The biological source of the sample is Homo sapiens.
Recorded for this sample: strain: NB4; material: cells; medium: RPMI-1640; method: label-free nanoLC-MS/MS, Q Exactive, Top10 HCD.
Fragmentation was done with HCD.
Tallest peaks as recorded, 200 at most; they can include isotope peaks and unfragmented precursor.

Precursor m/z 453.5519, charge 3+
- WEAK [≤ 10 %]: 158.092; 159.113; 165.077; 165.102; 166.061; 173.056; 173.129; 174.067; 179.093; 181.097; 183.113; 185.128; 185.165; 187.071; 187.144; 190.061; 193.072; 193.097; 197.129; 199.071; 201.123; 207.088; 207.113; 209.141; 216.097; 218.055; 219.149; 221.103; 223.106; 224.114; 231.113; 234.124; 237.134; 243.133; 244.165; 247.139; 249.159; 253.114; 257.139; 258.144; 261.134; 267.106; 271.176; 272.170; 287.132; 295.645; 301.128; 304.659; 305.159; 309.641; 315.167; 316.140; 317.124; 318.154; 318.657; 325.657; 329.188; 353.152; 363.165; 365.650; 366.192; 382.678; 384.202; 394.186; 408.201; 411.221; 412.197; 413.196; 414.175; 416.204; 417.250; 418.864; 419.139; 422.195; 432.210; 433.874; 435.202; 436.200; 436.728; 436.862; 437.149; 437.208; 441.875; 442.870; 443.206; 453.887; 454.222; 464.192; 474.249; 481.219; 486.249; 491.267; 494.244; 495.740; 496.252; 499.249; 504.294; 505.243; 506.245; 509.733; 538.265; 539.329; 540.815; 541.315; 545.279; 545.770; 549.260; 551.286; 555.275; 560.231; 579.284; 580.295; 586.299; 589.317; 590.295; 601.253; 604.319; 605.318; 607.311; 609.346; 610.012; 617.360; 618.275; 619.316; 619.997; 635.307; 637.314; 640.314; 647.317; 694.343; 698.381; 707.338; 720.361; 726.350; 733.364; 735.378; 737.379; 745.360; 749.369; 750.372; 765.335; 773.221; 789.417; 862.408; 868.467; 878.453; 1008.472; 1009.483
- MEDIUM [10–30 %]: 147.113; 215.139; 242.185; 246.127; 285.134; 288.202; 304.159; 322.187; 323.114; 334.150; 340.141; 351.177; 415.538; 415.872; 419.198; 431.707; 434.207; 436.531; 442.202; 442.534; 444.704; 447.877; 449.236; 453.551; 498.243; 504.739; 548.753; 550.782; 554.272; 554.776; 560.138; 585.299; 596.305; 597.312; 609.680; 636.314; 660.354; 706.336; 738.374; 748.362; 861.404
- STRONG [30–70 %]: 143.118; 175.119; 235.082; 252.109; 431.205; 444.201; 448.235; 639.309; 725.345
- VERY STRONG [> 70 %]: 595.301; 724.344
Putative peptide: NHVFHEFC[+57.0215]IR
Match confidence: 0.99
Modifications: carbamidomethylation on C8
Matched intensity: 46%
Backbone bonds with an ion: 9 of 9
Observed mass: 1357.634 Da
Order not fixed by the main ion series: none
Marked peaks: 158.092 is y1-17, 175.119 is y1, 209.141 is internal-HV-28, 224.114 is a2, 235.082 is b2-17, 237.134 is internal-HV, 252.109 is b2, 253.114 is b2 iso1, 257.139 is internal-FH-28, 271.176 is y2-17, 285.134 is internal-FH, 288.202 is y2, 309.641 is b5-17(2+), 318.154 is b5(2+), 318.657 is b5(2+) iso1, 334.150 is b3-17, 351.177 is b3, 382.678 is b6(2+), 384.202 is internal-HVF, 414.175 is internal-FHE, 415.538 is y9(3+), 415.872 is y9(3+) iso1, 416.204 is y9(3+) iso2, 419.139 is internal-EFC[+57.0215]-18, 431.205 is y6(2+), 431.707 is y6(2+) iso1, 432.210 is y6(2+) iso2, 437.149 is internal-EFC[+57.0215], 447.877 is p-17(3+), 448.235 is y3, 449.236 is y3 iso1, 453.551 is p(3+), 453.887 is p(3+) iso1, 454.222 is p(3+) iso2, 481.219 is b4-17, 498.243 is b4, 499.249 is b4 iso1, 504.739 is y7(2+), 505.243 is y7(2+) iso1, 554.272 is y8(2+), 554.776 is y8(2+) iso1, 555.275 is y8(2+) iso2, 595.301 is y4, 596.305 is y4 iso1, 597.312 is y4 iso2, 607.311 is a5, 618.275 is b5-17, 635.307 is b5, 706.336 is y5-18, 707.338 is y5-18 iso1, 724.344 is y5, 725.345 is y5 iso1, 726.350 is y5 iso2, 861.404 is y6, 862.408 is y6 iso1, 1008.472 is y7, 1009.483 is y7 iso1